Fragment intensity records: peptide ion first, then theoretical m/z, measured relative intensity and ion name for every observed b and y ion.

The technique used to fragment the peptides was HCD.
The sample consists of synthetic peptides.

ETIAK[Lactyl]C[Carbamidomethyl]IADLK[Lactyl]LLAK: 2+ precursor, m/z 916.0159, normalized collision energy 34
147.113 27 y(1)
218.150 56 y(2)
231.098 46 b(2)
331.234 44 y(3)
344.182 31 b(3)
415.219 23 b(4)
444.318 57 y(4)
615.335 4 b(5)
644.434 35 y(5)
757.518 40 y(6)
872.545 38 y(7)
943.582 100 y(8)
1056.666 57 y(9)

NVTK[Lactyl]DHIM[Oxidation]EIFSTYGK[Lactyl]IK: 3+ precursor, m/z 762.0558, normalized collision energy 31
147.113 100 y(1)
214.119 40 b(2)
258.145 23 b(4)^2
260.197 31 y(2)
315.166 21 b(3)
340.703 8 y(5)^2
384.188 5 b(6)^2
460.313 2 y(3)
517.334 18 y(4)
578.769 21 b(9)^2
680.398 17 y(5)
781.445 21 y(6)
827.929 17 y(13)^2
868.477 40 y(7)
1015.546 60 y(8)
1027.488 17 b(8)
1036.024 45 y(16)^2
1085.559 4 y(17)^2
1128.630 2 y(9)
1156.530 13 b(9)
1257.672 4 y(10)
1269.614 9 b(10)
1416.683 1 b(11)
1769.878 1 y(14)

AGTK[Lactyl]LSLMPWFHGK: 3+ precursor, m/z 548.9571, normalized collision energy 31
129.066 7 b(2)
147.113 6 y(1)
204.134 11 y(2)
230.114 4 b(3)
244.634 1 y(4)^2
272.160 2 b(5)^2
315.676 1 b(6)^2
337.674 1 y(5)^2
341.193 39 y(3)
386.200 36 y(6)^2
430.230 7 b(4)
451.721 11 y(7)^2
486.265 1 b(9)^2
488.262 27 y(4)
543.314 7 b(5)
608.321 1 y(10)^2
630.346 13 b(6)
674.341 19 y(5)
743.430 8 b(7)
758.903 2 y(12)^2
771.394 100 y(6)
874.470 1 b(8)
902.434 6 y(7)
971.523 1 b(9)
1015.518 1 y(8)
1102.550 6 y(9)
1157.602 1 b(10)
1215.634 1 y(10)

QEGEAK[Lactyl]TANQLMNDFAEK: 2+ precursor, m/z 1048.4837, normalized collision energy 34
147.113 39 y(1)
258.108 94 b(2)
276.155 33 y(2)
315.130 19 b(3)
347.193 56 y(3)
444.173 22 b(4)
494.261 76 y(4)
515.210 10 b(5)
609.288 56 y(5)
715.326 12 b(6)
723.331 78 y(6)
854.371 97 y(7)
967.455 62 y(8)
1095.514 26 y(9)
1209.557 58 y(10)
1280.594 88 y(11)
1381.642 100 y(12)
1581.758 28 y(13)
1652.795 16 y(14)

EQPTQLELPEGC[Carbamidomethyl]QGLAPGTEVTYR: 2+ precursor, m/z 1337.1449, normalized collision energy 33
175.119 20 y(1)
258.108 10 b(2)
439.230 13 y(3)
538.298 11 y(4)
697.352 10 b(6)
825.410 8 y(7)
826.394 11 b(7)
922.463 100 y(8)
939.478 9 b(8)
993.500 25 y(9)
1163.605 15 y(11)
1508.716 24 y(14)
1734.812 89 y(16)
1847.896 16 y(17)
1848.880 15 b(17)

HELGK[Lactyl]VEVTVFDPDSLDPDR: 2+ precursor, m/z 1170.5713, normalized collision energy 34
175.119 85 y(1)
267.109 32 b(2)
387.199 100 y(3)
637.330 21 b(5)
914.421 60 y(8)

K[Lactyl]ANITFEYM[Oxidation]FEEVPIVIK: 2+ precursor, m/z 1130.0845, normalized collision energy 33
147.113 26 y(1)
260.197 17 y(2)
272.160 40 b(2)
359.265 21 y(3)
386.203 100 b(3)
499.287 19 b(4)
569.402 99 y(5)
600.335 6 b(5)
667.310 13 b(10)^2
668.471 9 y(6)
926.556 7 y(8)
1073.624 10 y(9)
1186.545 8 b(9)

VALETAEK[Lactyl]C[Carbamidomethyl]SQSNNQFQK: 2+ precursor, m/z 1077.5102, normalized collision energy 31
147.113 24 y(1)
171.113 40 b(2)
275.171 82 y(2)
284.197 37 b(3)
413.239 34 b(4)
422.240 100 y(3)
550.298 43 y(4)
620.772 5 y(10)^2
664.341 18 y(5)
714.367 20 b(7)
778.384 55 y(6)
865.416 90 y(7)
914.483 5 b(8)
993.475 30 y(8)
1080.507 61 y(9)

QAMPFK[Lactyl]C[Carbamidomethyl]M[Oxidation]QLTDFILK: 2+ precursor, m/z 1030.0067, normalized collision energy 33
147.113 95 y(1)
200.103 8 b(2)
260.197 100 y(2)
373.281 33 y(3)
520.349 58 y(4)
635.376 36 y(5)
736.424 63 y(6)
849.508 36 y(7)
977.567 29 y(8)
1124.602 21 y(9)